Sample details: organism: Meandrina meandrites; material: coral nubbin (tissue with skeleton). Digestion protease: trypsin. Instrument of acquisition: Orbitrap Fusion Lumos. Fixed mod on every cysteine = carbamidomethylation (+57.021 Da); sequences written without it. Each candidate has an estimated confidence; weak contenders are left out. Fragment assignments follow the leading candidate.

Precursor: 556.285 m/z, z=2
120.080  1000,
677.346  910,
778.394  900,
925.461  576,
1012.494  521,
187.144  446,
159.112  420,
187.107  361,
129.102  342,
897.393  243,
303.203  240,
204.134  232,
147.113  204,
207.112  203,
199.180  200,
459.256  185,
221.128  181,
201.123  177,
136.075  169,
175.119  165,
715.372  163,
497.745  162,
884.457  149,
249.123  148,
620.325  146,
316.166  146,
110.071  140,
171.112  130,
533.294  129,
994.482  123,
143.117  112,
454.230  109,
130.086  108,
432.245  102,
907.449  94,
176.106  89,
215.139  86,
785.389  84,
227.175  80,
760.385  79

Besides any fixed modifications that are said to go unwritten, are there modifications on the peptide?
No.

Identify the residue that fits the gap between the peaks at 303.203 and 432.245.
The residue mass of glutamate (E) is 129.043, which matches the gap of 129.042.

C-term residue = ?
Lysine, written K.

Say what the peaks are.
147.113: y1; 204.134: y2; 303.203: y3; 432.245: y4; 533.294: y5; 620.325: y6; 677.346: y7; 778.394: y8; 925.461: y9; 1012.494: y10; 187.107: b2; 129.102: y1-H2O; 130.086: y1-NH3; 760.385: y8-H2O; 907.449: y9-H2O; 454.230: y9-H2O 2+; 994.482: y10-H2O; 497.745: y10-H2O 2+; 316.166: b3-H2O; 159.112: a2; 221.128: internal FT-CO; 249.123: internal FT; 120.080: imm F

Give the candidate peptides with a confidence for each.
VSFTGSTEVGK, secure